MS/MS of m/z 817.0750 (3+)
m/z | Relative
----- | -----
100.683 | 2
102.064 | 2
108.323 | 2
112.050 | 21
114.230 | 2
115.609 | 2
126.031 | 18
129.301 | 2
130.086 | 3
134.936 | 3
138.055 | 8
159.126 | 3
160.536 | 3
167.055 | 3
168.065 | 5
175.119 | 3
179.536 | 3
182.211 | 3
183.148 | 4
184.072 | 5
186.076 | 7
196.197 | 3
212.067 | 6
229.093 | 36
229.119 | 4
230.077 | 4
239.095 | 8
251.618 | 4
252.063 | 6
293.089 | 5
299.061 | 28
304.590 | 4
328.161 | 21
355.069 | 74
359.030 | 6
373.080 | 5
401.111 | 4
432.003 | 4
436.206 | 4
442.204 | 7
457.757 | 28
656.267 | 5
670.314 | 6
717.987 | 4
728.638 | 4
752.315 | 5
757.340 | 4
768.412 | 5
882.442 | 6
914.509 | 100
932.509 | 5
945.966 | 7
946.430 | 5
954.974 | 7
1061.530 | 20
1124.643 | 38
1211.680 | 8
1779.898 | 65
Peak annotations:
  914.509 y8
  457.757 y8++
  1124.643 y10 +PI
  1211.680 y11 +S
  1779.898 y16
  954.974 y17++ +Q(+0.98)
  1061.530 y19++ +NV
  229.093 b2 +NN
  328.161 b3 +V
  442.204 b4 +N
  670.314 b6 +VQ(+0.98)
  130.086 y1-NH3
  945.966 y17-H2O++
  212.067 b2-NH3
  229.119 int VQ(+0.98)
  656.267 int PNENNS
Call: NNVNVQ(+0.98)PNENNSPIPGYLSLHK
Confidence in the match: 0.90
Molecular formula: C106H165N31O36
Precursor mass error: -0.1 ppm
Measured neutral mass: 2448.203 Da

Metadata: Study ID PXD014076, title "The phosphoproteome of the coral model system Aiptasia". The sample analysed here came from Exaiptasia diaphana. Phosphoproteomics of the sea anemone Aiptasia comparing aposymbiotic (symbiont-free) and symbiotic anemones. Urea lysis, FASP trypsin/Lys-C digestion, high pH reversed-phase fractionation, TiO2 phosphopeptide enrichment, nanoLC on C18 with Q Exactive HF (DDA) or Orbitrap Fusion Lumos (DIA). Sample details: material: whole anemones; extract: TiO2 phosphopeptide enrichment after high pH fractionation. The digestion used trypsin. Where isotope peaks gave a fragment's charge, it was converted to its singly charged m/z.